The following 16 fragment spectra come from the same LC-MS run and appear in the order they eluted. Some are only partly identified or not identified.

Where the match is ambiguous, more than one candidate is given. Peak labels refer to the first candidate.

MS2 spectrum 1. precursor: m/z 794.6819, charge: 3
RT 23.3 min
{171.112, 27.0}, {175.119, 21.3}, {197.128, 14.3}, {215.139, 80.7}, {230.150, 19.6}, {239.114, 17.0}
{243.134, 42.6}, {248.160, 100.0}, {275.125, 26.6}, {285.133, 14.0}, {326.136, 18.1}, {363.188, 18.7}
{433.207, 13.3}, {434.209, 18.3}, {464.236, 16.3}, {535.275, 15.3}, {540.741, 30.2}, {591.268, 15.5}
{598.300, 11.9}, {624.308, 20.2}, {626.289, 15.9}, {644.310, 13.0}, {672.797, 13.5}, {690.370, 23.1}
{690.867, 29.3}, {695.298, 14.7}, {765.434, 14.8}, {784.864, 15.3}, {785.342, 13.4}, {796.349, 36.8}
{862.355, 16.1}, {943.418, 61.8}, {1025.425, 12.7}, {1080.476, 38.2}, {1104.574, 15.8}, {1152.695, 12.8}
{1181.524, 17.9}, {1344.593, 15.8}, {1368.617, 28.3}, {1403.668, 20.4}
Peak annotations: 175.12 -> y1+ +R, 862.36 -> y9+, 1025.43 -> y10+ +Y, 1368.62 -> y13+ +PFV, 171.11 -> b2+ +AV
Shortlist:
#1 AVTGSTEAC[Carbamidomethyl]HPFVYGGC[Carbamidomethyl]GGNANR, uncertain, 60%
#2 something else, uncertain, 40%
Further peaks fit a co-eluting peptide: EIYTHFTC[Carbamidomethyl]ATDTK, charge 2, m/z 793.86; its peaks: 243.13 -> b2+, 248.16 -> y2+, 363.19 -> y3+, 464.24 -> y4+, 535.28 -> y5+, 695.30 -> y6+, 796.35 -> y7+, 943.42 -> y8+, 1080.48 -> y9+, 1181.52 -> y10+, 1344.59 -> y11+

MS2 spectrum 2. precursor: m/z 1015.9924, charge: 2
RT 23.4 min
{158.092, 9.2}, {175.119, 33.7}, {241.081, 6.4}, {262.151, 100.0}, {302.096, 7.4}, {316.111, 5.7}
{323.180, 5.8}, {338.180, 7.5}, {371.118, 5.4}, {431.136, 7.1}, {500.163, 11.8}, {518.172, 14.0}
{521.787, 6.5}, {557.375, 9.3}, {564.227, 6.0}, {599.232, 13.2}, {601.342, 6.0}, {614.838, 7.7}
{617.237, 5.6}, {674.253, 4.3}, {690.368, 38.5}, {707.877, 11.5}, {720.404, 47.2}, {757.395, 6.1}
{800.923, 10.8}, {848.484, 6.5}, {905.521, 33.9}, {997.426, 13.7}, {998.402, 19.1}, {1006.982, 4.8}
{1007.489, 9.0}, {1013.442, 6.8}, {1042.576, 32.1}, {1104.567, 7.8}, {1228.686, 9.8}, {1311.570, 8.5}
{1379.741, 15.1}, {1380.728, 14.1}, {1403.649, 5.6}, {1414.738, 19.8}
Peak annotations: 175.12 -> y1+ +R, 338.18 -> y2+ +Y, 720.40 -> y6+, 848.48 -> y7+ +K, 905.52 -> y8+ +G, 1042.58 -> y9+ +H, 521.79 -> y9++, 1228.69 -> y11+ +SV, 614.84 -> y11++, 1414.74 -> y13+ +GE, 707.88 -> y13++, 757.40 -> y14++ +V, 800.92 -> y15++ +S, 316.11 -> b3+ +[Acetyl]-SEG, 431.14 -> b4+ +D, 518.17 -> b5+ +S, 617.24 -> b6+ +V, 674.25 -> b7+ +G, 1311.57 -> b13+, 158.09 -> y1-NH3+, 241.08 -> b2-H2O+, 500.16 -> b5-H2O+, 599.23 -> b6-H2O+, 1006.98 -> p-H2O++, 1007.49 -> p-NH3++, 302.10 -> internal EGD, 323.18 -> internal HGK
Shortlist:
#1 [Acetyl]-SEGDSVGESVHGKPSVVYR, secure, 99%

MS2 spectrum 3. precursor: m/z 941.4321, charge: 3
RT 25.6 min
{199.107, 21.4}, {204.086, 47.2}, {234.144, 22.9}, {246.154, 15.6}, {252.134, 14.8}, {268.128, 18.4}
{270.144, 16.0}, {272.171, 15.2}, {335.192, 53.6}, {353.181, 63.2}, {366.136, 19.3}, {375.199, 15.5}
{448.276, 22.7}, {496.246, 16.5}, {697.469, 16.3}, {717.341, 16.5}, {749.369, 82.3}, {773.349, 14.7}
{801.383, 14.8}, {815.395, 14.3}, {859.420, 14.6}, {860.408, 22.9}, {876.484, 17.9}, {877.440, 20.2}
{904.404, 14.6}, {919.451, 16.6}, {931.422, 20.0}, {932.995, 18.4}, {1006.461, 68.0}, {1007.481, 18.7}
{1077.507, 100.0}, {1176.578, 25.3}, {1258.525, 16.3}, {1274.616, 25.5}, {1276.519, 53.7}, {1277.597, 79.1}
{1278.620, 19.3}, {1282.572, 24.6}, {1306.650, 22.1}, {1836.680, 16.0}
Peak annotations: 234.14 -> y2+ +SK, 335.19 -> y3+ +T, 448.28 -> y4+ +I, 749.37 -> y7+ +GED, 877.44 -> y8+ +Q, 1006.46 -> y9+ +E, 1077.51 -> y10+ +A, 1176.58 -> y11+ +V, 1277.60 -> y12+ +T, 931.42 -> b9+, 1276.52 -> b12+ +EES, 773.35 -> b15++ +PTA, 859.42 -> y8-H2O+, 860.41 -> y8-NH3+, 1258.53 -> b12-H2O+, 199.11 -> internal PT, 252.13 -> internal PTA-H2O, 270.14 -> internal PTA
Shortlist:
#1 TTDEGAKNNEESPTATVAEQGEDITSK, probable, 90%

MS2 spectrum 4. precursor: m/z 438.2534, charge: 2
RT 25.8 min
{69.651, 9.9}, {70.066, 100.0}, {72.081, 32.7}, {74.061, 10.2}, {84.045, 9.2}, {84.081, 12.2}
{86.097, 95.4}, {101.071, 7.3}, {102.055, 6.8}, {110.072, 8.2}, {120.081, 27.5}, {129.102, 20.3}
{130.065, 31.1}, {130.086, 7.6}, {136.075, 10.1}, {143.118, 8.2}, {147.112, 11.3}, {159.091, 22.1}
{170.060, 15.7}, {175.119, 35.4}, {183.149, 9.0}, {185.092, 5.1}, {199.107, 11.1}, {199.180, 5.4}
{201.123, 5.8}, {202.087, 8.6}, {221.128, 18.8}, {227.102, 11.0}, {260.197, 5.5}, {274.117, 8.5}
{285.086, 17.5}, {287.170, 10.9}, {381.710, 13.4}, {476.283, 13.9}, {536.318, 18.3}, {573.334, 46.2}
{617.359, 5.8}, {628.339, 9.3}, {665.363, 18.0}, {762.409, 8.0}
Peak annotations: 175.12 -> y1+ +R, 536.32 -> y4+ +YVV, 665.36 -> y5+ +E, 762.41 -> y6+ +P, 381.71 -> y6++, 183.15 -> a2+, 199.11 -> internal PE-CO, 227.10 -> internal PE, 70.07 -> P immonium, 72.08 -> V immonium, 84.05 -> E-H2O immonium, 86.10 -> L/I immonium, 102.06 -> E immonium, 136.08 -> Y immonium
Shortlist:
#1 LPEYVVR, probable, 95%

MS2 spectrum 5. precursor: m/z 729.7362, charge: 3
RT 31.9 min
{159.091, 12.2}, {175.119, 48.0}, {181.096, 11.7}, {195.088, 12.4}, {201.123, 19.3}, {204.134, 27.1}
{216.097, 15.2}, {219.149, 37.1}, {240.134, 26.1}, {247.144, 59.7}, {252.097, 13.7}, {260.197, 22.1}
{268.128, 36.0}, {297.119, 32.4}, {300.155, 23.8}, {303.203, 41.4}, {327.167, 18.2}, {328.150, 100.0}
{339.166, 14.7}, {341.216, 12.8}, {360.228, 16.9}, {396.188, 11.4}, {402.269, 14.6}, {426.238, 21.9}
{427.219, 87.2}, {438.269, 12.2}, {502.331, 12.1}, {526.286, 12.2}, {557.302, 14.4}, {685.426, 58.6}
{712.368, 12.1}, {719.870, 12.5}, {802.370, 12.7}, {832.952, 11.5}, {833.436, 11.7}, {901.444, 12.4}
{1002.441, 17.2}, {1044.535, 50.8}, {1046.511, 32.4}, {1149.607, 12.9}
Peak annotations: 260.20 -> y2+ +LK, 685.43 -> y6+, 832.95 -> y16++, 247.14 -> b2+ +VF, 360.23 -> b3+ +I, 1046.51 -> b10+, 219.15 -> a2+, 216.10 -> internal GSA, 327.17 -> internal PTQ, 341.22 -> internal QVL, 426.24 -> internal PTQV
Shortlist:
#1 VFIYHGSANGINTKPTQVLK, probable, 90%

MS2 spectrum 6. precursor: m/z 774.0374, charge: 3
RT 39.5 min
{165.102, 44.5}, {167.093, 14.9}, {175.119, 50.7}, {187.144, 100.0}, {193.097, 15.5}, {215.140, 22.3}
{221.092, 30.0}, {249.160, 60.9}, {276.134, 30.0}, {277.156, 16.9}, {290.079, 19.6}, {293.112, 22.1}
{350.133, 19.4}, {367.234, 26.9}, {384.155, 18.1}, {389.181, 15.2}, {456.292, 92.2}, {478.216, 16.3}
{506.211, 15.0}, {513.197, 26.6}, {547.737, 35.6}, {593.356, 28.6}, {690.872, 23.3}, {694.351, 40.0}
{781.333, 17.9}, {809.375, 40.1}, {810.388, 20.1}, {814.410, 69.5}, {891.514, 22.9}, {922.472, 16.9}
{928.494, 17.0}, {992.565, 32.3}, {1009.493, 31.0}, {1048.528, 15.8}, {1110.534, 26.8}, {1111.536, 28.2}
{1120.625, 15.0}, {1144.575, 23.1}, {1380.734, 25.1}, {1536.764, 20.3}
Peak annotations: 175.12 -> y1+ +R, 456.29 -> y4+ +PAI, 593.36 -> y5+ +H, 891.51 -> y8+ +GQL, 992.57 -> y9+ +T, 1120.63 -> y10+ +Q, 1380.73 -> y12+ +PY, 690.87 -> y12++, 277.16 -> b2+ +YL, 249.16 -> a2+, 389.18 -> internal PYQ
Shortlist:
#1 YLC[Carbamidomethyl]EGTESPYQTGQLHPAIR, probable, 90%

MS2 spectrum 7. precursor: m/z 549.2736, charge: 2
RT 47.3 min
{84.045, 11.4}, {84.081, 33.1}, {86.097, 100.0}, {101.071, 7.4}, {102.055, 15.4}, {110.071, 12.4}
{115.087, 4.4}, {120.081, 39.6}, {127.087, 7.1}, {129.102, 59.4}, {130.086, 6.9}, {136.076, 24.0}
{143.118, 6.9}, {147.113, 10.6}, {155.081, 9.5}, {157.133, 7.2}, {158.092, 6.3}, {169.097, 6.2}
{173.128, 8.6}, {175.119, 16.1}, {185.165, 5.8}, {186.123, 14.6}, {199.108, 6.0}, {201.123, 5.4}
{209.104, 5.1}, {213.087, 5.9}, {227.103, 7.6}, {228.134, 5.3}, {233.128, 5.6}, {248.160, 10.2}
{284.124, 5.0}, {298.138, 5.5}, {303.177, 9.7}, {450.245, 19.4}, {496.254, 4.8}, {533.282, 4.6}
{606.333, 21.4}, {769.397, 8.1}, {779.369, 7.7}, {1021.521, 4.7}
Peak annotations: 175.12 -> y1+ +R, 450.25 -> y3+ +QF, 533.28 -> b5+, 158.09 -> y1-NH3+, 84.05 -> Q-NH3 immonium, 86.10 -> L/I immonium, 101.07 -> Q immonium, 120.08 -> F immonium
Shortlist:
#1 SQGLFDQFR, probable, 90%

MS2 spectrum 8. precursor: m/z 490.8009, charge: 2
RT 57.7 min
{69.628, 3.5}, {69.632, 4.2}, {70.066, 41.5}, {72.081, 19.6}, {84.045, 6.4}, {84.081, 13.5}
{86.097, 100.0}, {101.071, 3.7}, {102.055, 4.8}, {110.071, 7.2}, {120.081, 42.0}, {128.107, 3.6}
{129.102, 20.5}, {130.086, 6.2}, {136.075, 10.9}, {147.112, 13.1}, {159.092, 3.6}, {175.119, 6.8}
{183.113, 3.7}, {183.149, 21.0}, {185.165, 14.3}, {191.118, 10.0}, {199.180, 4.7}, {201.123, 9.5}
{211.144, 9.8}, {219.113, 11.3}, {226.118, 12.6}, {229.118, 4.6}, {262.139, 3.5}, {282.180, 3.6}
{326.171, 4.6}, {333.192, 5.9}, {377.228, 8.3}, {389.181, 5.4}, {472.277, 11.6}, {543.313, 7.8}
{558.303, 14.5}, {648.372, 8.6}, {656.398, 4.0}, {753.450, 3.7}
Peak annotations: 147.11 -> y1+ +K, 333.19 -> y2+ +W, 558.30 -> y4+ +PQ, 129.10 -> y1-H2O+, 130.09 -> y1-NH3+, 185.17 -> a2+, 183.15 -> internal IP-CO, 211.14 -> internal IP, 226.12 -> internal PQ, 70.07 -> P immonium, 72.08 -> V immonium, 84.05 -> Q-NH3 immonium, 84.08 -> K-NH3 immonium, 86.10 -> L/I immonium, 101.07 -> Q immonium, 159.09 -> W immonium
Shortlist:
#1 VIPLPQWK, probable, 90%

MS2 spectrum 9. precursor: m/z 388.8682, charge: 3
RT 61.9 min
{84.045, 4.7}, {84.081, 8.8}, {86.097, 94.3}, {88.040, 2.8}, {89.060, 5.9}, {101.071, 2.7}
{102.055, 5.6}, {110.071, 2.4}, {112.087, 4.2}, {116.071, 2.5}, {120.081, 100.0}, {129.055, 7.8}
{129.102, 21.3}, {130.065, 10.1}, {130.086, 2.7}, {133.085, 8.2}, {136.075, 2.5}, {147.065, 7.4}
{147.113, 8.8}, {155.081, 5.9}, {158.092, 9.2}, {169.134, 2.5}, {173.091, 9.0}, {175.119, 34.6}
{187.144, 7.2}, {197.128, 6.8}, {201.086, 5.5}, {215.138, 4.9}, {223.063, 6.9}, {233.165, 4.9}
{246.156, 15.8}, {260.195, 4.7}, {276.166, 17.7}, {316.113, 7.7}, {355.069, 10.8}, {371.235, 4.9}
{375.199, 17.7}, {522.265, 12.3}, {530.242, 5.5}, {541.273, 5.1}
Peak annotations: 175.12 -> y1+ +R, 246.16 -> y2+ +A, 375.20 -> y3+ +E, 522.27 -> y4+ +F, 215.14 -> b2+ +LT, 530.24 -> b5+ +AED, 158.09 -> y1-NH3+, 197.13 -> b2-H2O+, 187.14 -> a2+, 155.08 -> internal TA-H2O, 173.09 -> internal TA, 201.09 -> internal AE, 316.11 -> internal AED, 84.05 -> E-H2O immonium, 86.10 -> L/I immonium, 88.04 -> D immonium, 102.06 -> E immonium, 112.09 -> R-NH3 immonium, 120.08 -> F immonium
Shortlist:
#1 LTAEDLFEAR, secure, 99%

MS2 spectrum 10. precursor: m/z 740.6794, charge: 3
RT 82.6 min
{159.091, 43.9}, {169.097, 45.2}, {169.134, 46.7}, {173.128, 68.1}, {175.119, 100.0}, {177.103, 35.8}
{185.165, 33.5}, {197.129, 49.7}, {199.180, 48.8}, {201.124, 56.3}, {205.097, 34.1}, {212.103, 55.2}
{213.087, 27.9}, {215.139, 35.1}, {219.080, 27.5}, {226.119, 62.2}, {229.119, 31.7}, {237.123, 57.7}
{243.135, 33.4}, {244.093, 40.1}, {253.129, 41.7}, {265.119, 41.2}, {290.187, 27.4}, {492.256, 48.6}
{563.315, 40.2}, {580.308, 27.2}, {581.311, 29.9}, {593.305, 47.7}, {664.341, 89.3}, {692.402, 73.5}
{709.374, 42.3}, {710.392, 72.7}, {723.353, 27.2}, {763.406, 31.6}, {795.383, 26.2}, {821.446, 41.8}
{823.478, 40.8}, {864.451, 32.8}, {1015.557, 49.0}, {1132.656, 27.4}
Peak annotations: 175.12 -> y1+ +R, 492.26 -> y4+ +GPY, 593.31 -> y5+ +T, 664.34 -> y6+ +A, 763.41 -> y7+ +V, 864.45 -> y8+ +T, 205.10 -> b2+ +GF, 177.10 -> a2+, 212.10 -> internal GGP
Shortlist:
#1 GFAGVC[Carbamidomethyl]GFGGPYGETVATGPYR, probable, 90%

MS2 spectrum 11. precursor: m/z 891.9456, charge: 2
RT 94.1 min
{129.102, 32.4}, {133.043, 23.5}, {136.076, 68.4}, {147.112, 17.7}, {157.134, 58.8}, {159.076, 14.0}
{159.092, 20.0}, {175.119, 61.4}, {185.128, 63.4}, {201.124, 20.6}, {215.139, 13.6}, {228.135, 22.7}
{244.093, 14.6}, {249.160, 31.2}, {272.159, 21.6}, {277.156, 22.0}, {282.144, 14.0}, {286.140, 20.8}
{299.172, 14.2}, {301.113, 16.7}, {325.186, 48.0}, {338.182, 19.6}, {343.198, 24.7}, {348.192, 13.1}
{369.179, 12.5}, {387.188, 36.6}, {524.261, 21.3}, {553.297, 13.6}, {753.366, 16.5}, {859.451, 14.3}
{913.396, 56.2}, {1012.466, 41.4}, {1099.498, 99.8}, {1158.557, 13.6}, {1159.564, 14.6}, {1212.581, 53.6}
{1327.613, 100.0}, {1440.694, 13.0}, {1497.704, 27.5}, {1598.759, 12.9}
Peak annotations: 175.12 -> y1+ +R, 338.18 -> y2+ +Y, 524.26 -> y3+ +W, 753.37 -> y5+ +TQ, 913.40 -> y6+ +C[Carbamidomethyl], 1012.47 -> y7+ +V, 1099.50 -> y8+ +S, 1212.58 -> y9+ +L, 1327.61 -> y10+ +D, 1440.69 -> y11+ +I, 1497.70 -> y12+ +G, 1598.76 -> y13+ +T, 185.13 -> b2+ +AL, 343.20 -> b4+ +TG, 325.19 -> b4-H2O+, 553.30 -> b6-H2O+, 157.13 -> a2+, 159.08 -> internal TG, 201.12 -> internal LS, 215.14 -> internal LT, 272.16 -> internal LTG, 286.14 -> internal GID, 387.19 -> internal TGID, 133.04 -> C(cam) immonium, 136.08 -> Y immonium, 159.09 -> W immonium
Shortlist:
#1 ALTGIDLSVC[Carbamidomethyl]TQWYR, secure, 99%

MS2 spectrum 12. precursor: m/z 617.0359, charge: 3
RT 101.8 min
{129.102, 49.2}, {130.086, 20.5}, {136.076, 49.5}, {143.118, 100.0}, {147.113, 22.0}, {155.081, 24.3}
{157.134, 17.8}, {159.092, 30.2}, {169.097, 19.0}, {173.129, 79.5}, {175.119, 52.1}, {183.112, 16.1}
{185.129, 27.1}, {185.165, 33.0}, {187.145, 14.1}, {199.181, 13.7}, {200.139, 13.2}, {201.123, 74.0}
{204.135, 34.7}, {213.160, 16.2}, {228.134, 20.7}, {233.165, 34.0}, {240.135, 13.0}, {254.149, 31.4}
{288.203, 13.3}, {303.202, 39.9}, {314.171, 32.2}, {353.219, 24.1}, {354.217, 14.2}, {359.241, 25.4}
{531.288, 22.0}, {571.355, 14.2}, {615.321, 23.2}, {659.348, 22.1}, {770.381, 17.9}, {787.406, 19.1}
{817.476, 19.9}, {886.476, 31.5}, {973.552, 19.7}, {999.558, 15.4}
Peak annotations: 175.12 -> y1+ +R, 359.24 -> y3+ +LA, 531.29 -> y5+ +GD, 659.35 -> y6+ +Q, 787.41 -> y7+ +Q, 886.48 -> y8+ +V, 999.56 -> y9+ +I, 201.12 -> b2+ +TV, 770.38 -> y7-NH3+, 183.11 -> b2-H2O+, 173.13 -> a2+, 254.15 -> internal PGV, 353.22 -> internal PGVV
Shortlist:
#1 TVLAPGVVLIVQQGDLAR, probable, 90%

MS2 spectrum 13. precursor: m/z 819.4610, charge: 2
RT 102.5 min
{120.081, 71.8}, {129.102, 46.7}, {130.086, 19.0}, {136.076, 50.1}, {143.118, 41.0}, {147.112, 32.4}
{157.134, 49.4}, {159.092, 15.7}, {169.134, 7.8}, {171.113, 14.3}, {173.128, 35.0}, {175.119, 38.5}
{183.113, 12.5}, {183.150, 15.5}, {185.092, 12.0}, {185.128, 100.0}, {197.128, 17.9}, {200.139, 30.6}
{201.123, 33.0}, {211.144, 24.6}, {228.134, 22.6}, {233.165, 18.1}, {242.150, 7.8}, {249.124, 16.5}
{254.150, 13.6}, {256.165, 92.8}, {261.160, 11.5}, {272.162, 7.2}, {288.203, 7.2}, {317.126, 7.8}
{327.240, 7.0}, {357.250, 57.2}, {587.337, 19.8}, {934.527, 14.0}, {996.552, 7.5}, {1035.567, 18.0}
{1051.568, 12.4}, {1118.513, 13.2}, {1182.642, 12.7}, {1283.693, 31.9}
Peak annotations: 147.11 -> y1+ +K, 357.25 -> y3+ +PL, 587.34 -> y5+ +TE, 934.53 -> y8+ +TFV, 1035.57 -> y9+ +T, 1182.64 -> y10+ +F, 1283.69 -> y11+ +T, 185.13 -> b2+ +AL, 256.17 -> b3+ +A, 1051.57 -> b10+, 129.10 -> y1-H2O+, 130.09 -> y1-NH3+, 157.13 -> a2+, 143.12 -> internal AV-CO, 171.11 -> internal AV, 173.13 -> internal VT-CO, 183.11 -> internal VT-H2O, 183.15 -> internal PL-CO, 201.12 -> internal VT, 211.14 -> internal PL, 249.12 -> internal TF, 254.15 -> internal AVT-H2O, 272.16 -> internal AVT, 120.08 -> F immonium
Shortlist:
#1 ALAVTFTTFVTEPLK, secure, 99%

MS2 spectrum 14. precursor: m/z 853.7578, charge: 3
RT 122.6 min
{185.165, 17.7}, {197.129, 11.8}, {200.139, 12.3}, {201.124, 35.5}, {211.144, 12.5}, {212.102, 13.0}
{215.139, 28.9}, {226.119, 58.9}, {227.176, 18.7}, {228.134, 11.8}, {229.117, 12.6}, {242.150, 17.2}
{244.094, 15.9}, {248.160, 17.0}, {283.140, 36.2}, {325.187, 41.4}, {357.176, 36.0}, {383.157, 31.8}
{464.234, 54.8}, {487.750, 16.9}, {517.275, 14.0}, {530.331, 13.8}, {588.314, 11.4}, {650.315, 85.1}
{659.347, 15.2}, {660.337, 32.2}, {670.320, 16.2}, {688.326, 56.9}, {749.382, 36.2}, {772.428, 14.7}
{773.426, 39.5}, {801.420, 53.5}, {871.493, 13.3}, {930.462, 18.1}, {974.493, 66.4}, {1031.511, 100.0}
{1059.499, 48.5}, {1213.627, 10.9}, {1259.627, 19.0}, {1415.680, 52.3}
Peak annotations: 248.16 -> y2+ +TK, 464.23 -> y4+ +SE, 650.32 -> y5+ +W, 749.38 -> y6+ +V, 974.49 -> y8+ +PQ, 487.75 -> y8++, 1031.51 -> y9+ +G, 1259.63 -> y11+ +DL, 688.33 -> b6+, 801.42 -> b7+ +I, 930.46 -> b8+ +E, 1059.50 -> b9+ +E, 1415.68 -> b12+ +LQD, 670.32 -> b6-H2O+, 660.34 -> a6+, 200.14 -> internal QV-CO, 201.12 -> internal DL-CO, 226.12 -> internal PQ, 227.18 -> internal II, 228.13 -> internal QV, 229.12 -> internal DL, 242.15 -> internal LQ, 244.09 -> internal QD, 283.14 -> internal GPQ, 325.19 -> internal PQV, 357.18 -> internal LQD
Shortlist:
#1 [Gln->pyro-Glu]-QYGDKIIEELQDLGPQVWSETK, secure, 99%

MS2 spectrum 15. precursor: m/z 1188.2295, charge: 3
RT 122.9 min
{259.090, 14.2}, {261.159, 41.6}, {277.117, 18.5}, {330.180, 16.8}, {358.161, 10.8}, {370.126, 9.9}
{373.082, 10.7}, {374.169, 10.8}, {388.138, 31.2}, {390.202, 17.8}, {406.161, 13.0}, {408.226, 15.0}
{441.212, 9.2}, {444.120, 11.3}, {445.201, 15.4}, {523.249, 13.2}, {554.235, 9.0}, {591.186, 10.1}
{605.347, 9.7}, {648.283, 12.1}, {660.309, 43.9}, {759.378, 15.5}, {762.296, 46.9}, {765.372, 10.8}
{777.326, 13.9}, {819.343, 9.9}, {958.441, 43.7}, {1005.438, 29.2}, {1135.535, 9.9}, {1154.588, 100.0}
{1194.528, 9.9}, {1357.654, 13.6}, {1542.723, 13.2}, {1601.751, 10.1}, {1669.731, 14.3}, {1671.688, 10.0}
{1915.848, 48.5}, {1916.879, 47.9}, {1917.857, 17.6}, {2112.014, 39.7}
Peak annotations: 408.23 -> y3+ +FNK, 523.25 -> y4+ +D, 660.31 -> y5+ +H, 759.38 -> y6+ +V, 1154.59 -> y10+, 1542.72 -> y14+, 1915.85 -> y17+ +PEF, 958.44 -> y17++, 2112.01 -> y19+ +PV, 261.16 -> b2+ +IF, 390.20 -> b3+ +E, 648.28 -> b5+ +EE, 777.33 -> b6+ +E, 1005.44 -> b8+ +VE, 259.09 -> internal EE, 277.12 -> internal FE, 358.16 -> internal EEV, 374.17 -> internal PEF, 406.16 -> internal FEE
Shortlist:
#1 IFEEEEVEFISVPVPEFADSDPANIVHDFNK, probable, 90%

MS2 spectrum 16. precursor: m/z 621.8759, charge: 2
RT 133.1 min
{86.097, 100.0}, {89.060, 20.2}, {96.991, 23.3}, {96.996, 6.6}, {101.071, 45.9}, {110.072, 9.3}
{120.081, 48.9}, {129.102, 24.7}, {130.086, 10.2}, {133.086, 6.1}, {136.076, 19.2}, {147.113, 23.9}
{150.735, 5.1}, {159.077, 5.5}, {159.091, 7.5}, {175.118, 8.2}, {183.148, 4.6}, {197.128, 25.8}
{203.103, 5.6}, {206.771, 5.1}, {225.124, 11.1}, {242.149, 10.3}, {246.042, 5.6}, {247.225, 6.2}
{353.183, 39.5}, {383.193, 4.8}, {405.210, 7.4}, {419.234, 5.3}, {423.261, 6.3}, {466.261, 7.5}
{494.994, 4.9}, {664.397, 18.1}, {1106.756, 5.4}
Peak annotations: 147.11 -> y1+ +K, 423.26 -> y3+ +YL, 664.40 -> y5+ +LQ, 225.12 -> b2+ +[Gln->pyro-Glu]-QI, 353.18 -> b3+ +Q, 466.26 -> b4+ +L, 129.10 -> y1-H2O+, 130.09 -> y1-NH3+, 197.13 -> a2+, 242.15 -> internal IQ, 405.21 -> internal LQY, 86.10 -> L/I immonium, 101.07 -> Q immonium, 136.08 -> Y immonium
Shortlist:
#1 [Gln->pyro-Glu]-QIQLLLQYLK, secure, 99%

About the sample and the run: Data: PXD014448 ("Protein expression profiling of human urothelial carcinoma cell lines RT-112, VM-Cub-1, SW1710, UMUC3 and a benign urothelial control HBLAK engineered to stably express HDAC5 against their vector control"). In terms of species, the sample is from Homo sapiens. Proteolytic enzyme: trypsin. Fragmentation by HCD; spectra measured on Q Exactive.